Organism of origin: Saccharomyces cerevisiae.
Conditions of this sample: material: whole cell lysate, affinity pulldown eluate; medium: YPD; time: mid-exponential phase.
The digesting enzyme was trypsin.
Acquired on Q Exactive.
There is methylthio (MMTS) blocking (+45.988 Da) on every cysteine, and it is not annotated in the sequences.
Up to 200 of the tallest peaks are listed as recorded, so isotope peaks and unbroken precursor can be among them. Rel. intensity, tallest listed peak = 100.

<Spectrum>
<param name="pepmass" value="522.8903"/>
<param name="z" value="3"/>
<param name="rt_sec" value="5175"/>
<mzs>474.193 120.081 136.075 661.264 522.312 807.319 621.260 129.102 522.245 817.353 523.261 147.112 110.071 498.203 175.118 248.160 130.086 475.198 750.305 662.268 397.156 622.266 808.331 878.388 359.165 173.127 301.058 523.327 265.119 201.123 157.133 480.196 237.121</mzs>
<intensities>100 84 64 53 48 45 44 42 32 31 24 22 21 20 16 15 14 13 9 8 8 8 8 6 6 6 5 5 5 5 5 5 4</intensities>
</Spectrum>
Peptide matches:
1) RSDDFEGVYTCTK, probability 0.99
Mods: only the fixed ones; Elemental formula: C65H99N17O24S2; Calculated monoisotopic mass: 1565.6490 Da; Share of listed intensity explained: 77%; From protein: 5'-AMP-activated protein kinase subunit gamma (SNF4, P12904); Residues: 264-276; Species: Saccharomyces cerevisiae; Measured neutral mass: 1565.649 Da; Residues whose order the peaks leave open: R1-D3
Assignments:
ion	m/z
imm. F	120.081
y1-H2O	129.102
y1-NH3	130.086
imm. Y	136.075
y1	147.112
internal YT-CO	237.121
y2	248.160
internal YT	265.119
b3	359.165
y3	397.156
b4	474.193
b4 iso1	475.198
y4-H2O	480.196
y4	498.203
b5	621.260
b5 iso1	622.266
y5	661.264
y5 iso1	662.268
b6	750.305
b7	807.319
y7	817.353